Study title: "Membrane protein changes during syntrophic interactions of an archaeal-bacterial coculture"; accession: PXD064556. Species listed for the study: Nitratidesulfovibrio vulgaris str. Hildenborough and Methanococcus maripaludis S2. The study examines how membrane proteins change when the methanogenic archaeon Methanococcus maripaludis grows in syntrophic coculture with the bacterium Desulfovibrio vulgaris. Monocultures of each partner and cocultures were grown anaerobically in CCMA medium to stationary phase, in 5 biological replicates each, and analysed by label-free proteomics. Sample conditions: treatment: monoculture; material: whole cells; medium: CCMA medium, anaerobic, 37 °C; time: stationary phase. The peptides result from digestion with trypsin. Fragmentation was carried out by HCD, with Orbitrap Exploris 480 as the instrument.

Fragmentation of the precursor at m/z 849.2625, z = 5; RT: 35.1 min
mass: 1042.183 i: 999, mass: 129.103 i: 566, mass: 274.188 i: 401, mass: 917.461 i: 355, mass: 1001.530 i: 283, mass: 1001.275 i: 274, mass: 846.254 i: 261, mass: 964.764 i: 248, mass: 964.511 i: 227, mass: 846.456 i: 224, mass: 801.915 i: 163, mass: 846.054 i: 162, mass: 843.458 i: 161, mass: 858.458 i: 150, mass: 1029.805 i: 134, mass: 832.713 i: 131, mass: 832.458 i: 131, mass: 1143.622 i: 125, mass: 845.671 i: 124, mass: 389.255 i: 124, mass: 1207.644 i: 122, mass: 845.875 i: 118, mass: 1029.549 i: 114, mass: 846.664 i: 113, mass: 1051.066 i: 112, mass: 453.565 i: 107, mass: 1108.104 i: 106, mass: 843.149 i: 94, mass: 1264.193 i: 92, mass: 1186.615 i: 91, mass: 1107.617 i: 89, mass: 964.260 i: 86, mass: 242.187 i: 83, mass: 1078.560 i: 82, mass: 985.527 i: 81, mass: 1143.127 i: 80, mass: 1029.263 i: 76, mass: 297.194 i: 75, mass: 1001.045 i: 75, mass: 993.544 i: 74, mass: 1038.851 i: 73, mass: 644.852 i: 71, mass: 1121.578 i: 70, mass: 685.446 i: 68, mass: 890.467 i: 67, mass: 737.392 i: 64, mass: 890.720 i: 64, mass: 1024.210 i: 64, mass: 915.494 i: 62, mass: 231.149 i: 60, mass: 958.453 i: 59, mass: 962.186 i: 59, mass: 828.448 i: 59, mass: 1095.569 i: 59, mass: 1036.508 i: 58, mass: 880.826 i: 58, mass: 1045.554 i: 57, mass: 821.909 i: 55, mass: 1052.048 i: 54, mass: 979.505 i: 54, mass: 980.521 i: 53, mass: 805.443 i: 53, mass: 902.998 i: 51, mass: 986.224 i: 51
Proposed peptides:
- KLFPAKPVEYDANELLEALDLNKETLNKKPTELSGGEK, probable, 90%
Molecular formula: C190H309N47O62
Calculated monoisotopic mass: 4241.2471 Da
Intensity explained: 32%
Bonds covered: 14 of 37
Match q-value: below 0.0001
Peak labels:
mass: 1042.183 i: 999 label: unassigned, mass: 129.103 i: 566 label: y1-H2O, mass: 274.188 i: 401 label: unassigned, mass: 917.461 i: 355 label: y9, mass: 1001.530 i: 283 label: unassigned, mass: 1001.275 i: 274 label: unassigned, mass: 846.254 i: 261 label: unassigned, mass: 964.764 i: 248 label: unassigned, mass: 964.511 i: 227 label: unassigned, mass: 846.456 i: 224 label: unassigned, mass: 801.915 i: 163 label: b14++, mass: 846.054 i: 162 label: unassigned, mass: 843.458 i: 161 label: unassigned, mass: 858.458 i: 150 label: b15++, mass: 1029.805 i: 134 label: unassigned, mass: 832.713 i: 131 label: unassigned, mass: 832.458 i: 131 label: unassigned, mass: 1143.622 i: 125 label: y21++ iso1, mass: 845.671 i: 124 label: unassigned, mass: 389.255 i: 124 label: b3, mass: 1207.644 i: 122 label: y22++, mass: 845.875 i: 118 label: unassigned, mass: 1029.549 i: 114 label: unassigned, mass: 846.664 i: 113 label: unassigned, mass: 1051.066 i: 112 label: y19++, mass: 453.565 i: 107 label: unassigned, mass: 1108.104 i: 106 label: unassigned, mass: 843.149 i: 94 label: unassigned, mass: 1264.193 i: 92 label: y23++, mass: 1186.615 i: 91 label: y32+++, mass: 1107.617 i: 89 label: y20++, mass: 964.260 i: 86 label: unassigned, mass: 242.187 i: 83 label: b2, mass: 1078.560 i: 82 label: unassigned, mass: 985.527 i: 81 label: y27+++, mass: 1143.127 i: 80 label: y21++, mass: 1029.263 i: 76 label: unassigned, mass: 297.194 i: 75 label: int. PAK, mass: 1001.045 i: 75 label: unassigned, mass: 993.544 i: 74 label: y18++, mass: 1038.851 i: 73 label: unassigned, mass: 644.852 i: 71 label: b11++, mass: 1121.578 i: 70 label: unassigned, mass: 685.446 i: 68 label: b6, mass: 890.467 i: 67 label: unassigned, mass: 737.392 i: 64 label: b13++, mass: 890.720 i: 64 label: unassigned, mass: 1024.210 i: 64 label: unassigned, mass: 915.494 i: 62 label: unassigned, mass: 231.149 i: 60 label: unassigned, mass: 958.453 i: 59 label: unassigned, mass: 962.186 i: 59 label: unassigned, mass: 828.448 i: 59 label: unassigned, mass: 1095.569 i: 59 label: unassigned, mass: 1036.508 i: 58 label: unassigned, mass: 880.826 i: 58 label: y24+++, mass: 1045.554 i: 57 label: y10, mass: 821.909 i: 55 label: unassigned, mass: 1052.048 i: 54 label: unassigned, mass: 979.505 i: 54 label: unassigned, mass: 980.521 i: 53 label: unassigned, mass: 805.443 i: 53 label: y22+++, mass: 902.998 i: 51 label: unassigned, mass: 986.224 i: 51 label: unassigned